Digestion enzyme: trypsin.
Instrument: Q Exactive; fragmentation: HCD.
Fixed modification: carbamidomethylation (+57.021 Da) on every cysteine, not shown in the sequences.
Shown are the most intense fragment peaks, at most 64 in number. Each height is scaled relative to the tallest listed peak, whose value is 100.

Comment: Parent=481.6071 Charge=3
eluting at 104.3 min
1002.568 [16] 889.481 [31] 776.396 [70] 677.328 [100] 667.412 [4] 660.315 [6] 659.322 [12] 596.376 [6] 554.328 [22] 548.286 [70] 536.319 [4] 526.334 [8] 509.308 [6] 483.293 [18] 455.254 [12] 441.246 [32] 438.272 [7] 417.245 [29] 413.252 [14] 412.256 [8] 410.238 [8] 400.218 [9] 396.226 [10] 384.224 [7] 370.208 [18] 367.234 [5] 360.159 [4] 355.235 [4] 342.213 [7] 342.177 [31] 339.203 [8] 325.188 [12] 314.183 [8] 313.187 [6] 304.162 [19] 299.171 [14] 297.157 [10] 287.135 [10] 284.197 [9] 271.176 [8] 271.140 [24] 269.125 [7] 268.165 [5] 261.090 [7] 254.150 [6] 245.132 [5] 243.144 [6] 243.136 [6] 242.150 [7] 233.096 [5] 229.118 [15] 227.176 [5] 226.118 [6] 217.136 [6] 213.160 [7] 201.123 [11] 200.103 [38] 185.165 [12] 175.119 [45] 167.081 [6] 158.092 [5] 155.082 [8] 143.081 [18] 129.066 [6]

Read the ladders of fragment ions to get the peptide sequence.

The precursor's neutral mass is 1441.799 Da, given m/z 481.6071 and charge 3+.

y series (read from the C-terminus; start 19.018, water plus a proton):
y1 175.119: +156.101 = R
y2 304.162: +129.043 = E
y3 417.245: +113.083 = L/I
y4 548.286: +131.041 = M
y5 677.328: +129.042 = E
y6 776.396: +99.068 = V
y7 889.481: +113.085 = L/I
y8 1002.568: +113.087 = L/I
From the final y ion to the whole peptide (MH+): 440.24 = an unassigned stretch

Starting from a proton (1.007), the b series reads from the N-terminus:
b2 143.081: +142.074 = maybe A + A
b3 200.103: +57.022 = G
b4 271.140: +71.037 = A
b5 342.177: +71.037 = A
b6 441.246: +99.069 = V
b7 554.328: +113.082 = L/I
b8 667.412: +113.084 = L/I

Partial sequence: [142.074 Da]GAAVLLVEMLER. L is written for L/I.

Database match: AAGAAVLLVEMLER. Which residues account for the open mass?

142.074 = AA (calculated 142.074)
Peptide mass: 1441.796 Da (calculated).

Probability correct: 0.99
Peak annotations: 175.119 (y1+ +R) | 304.162 (y2+ +E) | 417.245 (y3+ +L) | 548.286 (y4+ +M) | 677.328 (y5+ +E) | 776.396 (y6+ +V) | 889.481 (y7+ +L) | 1002.568 (y8+ +L) | 143.081 (b2+ +AA) | 200.103 (b3+ +G) | 271.140 (b4+ +A) | 342.177 (b5+ +A) | 441.246 (b6+ +V) | 554.328 (b7+ +L) | 667.412 (b8+ +L) | 158.092 (y1-NH3+) | 287.135 (y2-NH3+) | 400.218 (y3-NH3+) | 659.322 (y5-H2O+) | 536.319 (b7-H2O+) | 243.144 (a4+) | 314.183 (a5+) | 413.252 (a6+) | 526.334 (a7+) | 129.066 (AG internal) | 185.165 (VL-CO internal) | 201.123 (VE-CO internal) | 213.160 (VL internal) | 217.136 (ML-CO internal) | 227.176 (LL internal) | 229.118 (VE internal) | 233.096 (EM-CO internal) | 242.150 (AAV internal) | 243.136 (LE internal) | 245.132 (ML internal) | 261.090 (EM internal) | 284.197 (AVL internal) | 299.171 (GAAV internal) | 355.235 (AAVL internal) | 360.159 (VEM internal)